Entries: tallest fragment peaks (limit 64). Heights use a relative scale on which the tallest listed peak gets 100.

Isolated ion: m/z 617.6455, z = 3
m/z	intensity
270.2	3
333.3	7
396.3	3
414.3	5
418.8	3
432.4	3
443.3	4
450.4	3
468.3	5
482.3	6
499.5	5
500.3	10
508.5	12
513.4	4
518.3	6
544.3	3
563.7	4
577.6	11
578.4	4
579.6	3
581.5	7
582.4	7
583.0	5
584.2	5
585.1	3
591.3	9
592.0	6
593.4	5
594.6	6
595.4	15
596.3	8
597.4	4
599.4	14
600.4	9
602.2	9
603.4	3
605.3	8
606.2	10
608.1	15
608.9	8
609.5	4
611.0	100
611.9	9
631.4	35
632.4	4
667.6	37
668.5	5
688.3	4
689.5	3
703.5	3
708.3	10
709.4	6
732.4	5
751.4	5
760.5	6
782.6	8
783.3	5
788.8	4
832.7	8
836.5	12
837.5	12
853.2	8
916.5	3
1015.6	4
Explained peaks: 611.0: y11++; 667.6: y12++; 631.4: b6; 836.5: y7; 508.5: b10++; 500.3: b5-H2O; 708.3: y6; 782.6: y14++; 333.3: y3; 518.3: b5; 709.4: y6 isotope; 468.3: y8++; 593.4: y5; 632.4: b6 isotope; 688.3: b7; 1015.6: b10; 270.2: b3-H2O; 916.5: b9
Shortlist:
- STVTEIGPMVQDFIGEK (very strong, 99%)
Modified residues: none | Formula: C81H131N19O28S | Monoisotopic mass: 1849.9132 Da | Error: +0.8 ppm | Backbone bonds with an ion: 9 of 16 | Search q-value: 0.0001 | Protein: PTS glucitol/sorbitol transporter subunit IIA (B2M23_04060, A0A0U2MC79) | Position in protein: 5-21

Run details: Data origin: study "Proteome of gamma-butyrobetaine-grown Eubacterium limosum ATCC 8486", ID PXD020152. The sample analysed here came from Eubacterium limosum. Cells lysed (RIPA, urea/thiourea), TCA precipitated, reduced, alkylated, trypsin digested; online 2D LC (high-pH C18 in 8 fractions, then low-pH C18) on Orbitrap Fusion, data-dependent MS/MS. Sample details: strain: ATCC 8486; genome: CP019962.1; material: cells; treatment: gamma-butyrobetaine as growth substrate; dose: 50 mM; medium: defined anaerobic low salt medium. The proteins were cleaved with trypsin. The mass spectrometer was Orbitrap Fusion. Fragment m/z values are accurate only to about 0.5.